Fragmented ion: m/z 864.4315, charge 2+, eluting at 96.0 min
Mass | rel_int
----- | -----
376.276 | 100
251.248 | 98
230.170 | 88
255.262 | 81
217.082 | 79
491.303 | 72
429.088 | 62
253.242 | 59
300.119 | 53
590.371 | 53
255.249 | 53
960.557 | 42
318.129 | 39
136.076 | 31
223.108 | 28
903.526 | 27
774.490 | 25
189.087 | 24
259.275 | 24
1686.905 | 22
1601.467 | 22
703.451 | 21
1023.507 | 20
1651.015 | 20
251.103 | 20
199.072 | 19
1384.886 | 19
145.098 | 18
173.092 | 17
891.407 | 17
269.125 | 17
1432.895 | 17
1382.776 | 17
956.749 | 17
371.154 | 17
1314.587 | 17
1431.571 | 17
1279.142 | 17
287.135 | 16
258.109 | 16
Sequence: TDTASYEGEALVDK(+229.16)
ID confidence: very strong
Elemental formula: C71[13C]4H119N16[15N]O29
Matched intensity: 56%
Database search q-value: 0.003
From protein: Complement component C9 (A0A3Q2C6D0)
Location: 398-411
Annotated peaks: 376.28 is y1; 491.30 is y2; 590.37 is y3; 703.45 is y4; 774.49 is y5; 903.53 is y6; 960.56 is y7; 217.08 is b2; 318.13 is b3; 199.07 is b2-H2O; 300.12 is b3-H2O; 371.15 is b4-H2O; 189.09 is a2; 145.10 is internal-TA-CO; 173.09 is internal-TA; 223.11 is internal-SY-CO; 251.10 is internal-SY; 258.11 is internal-GEA; 136.08 is immonium Y; 230.17 is tag ion

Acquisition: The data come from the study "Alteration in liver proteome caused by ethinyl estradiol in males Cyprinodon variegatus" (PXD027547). Sample origin: Cyprinodon variegatus. The sample: run type: fraction series; material: liver; sex: male; TMT mix: 5 ethinyl estradiol 100 ng/L pools and 5 solvent control (DMSO) pools; time: 7 days exposure. Peptides were produced with trypsin as the protease. Analysis was carried out on LTQ Orbitrap Elite.